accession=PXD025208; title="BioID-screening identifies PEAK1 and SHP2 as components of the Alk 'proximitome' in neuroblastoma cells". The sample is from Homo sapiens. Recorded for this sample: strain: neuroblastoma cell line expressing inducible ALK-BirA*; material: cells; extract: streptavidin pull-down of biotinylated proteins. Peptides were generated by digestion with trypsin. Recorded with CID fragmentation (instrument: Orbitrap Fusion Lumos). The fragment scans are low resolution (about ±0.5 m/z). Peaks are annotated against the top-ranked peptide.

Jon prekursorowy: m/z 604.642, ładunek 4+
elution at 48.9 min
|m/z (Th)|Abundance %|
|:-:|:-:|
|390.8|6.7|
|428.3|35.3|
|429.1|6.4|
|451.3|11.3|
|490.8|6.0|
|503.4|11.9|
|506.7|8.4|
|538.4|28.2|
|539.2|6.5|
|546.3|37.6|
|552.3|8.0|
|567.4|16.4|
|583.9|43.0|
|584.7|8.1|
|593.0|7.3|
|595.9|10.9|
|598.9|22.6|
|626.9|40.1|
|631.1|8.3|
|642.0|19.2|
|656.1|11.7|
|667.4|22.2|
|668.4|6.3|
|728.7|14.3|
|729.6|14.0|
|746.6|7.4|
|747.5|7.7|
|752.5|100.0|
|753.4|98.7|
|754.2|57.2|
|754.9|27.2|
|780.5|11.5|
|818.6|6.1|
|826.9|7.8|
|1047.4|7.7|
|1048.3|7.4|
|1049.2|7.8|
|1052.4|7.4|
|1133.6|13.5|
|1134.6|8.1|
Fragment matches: 451.3 is y1, 538.4 is y2, 667.4 is y3, 780.5 is y4, 390.8 is y4^2, 1133.6 is y7, 567.4 is y7^2, 642.0 is b3^2, 754.9 is b5^2, 503.4 is b5^3, 818.6 is b6^2, 546.3 is b6^3, 583.9 is b7^3, 626.9 is b8^3, 656.1 is b9^3, 539.2 is y2 M+1, 668.4 is y3 M+1, 1134.6 is y7 M+1
Matches:
#1 (tmtpro)-K(tmtpro)K(tmtpro)IPQQLESK(tmtpro) [near certain]
Molecular formula: C85[13C]28H195N19[15N]8O28 | Cleavages seen: 6 of 9 | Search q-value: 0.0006 | Taxon: Homo sapiens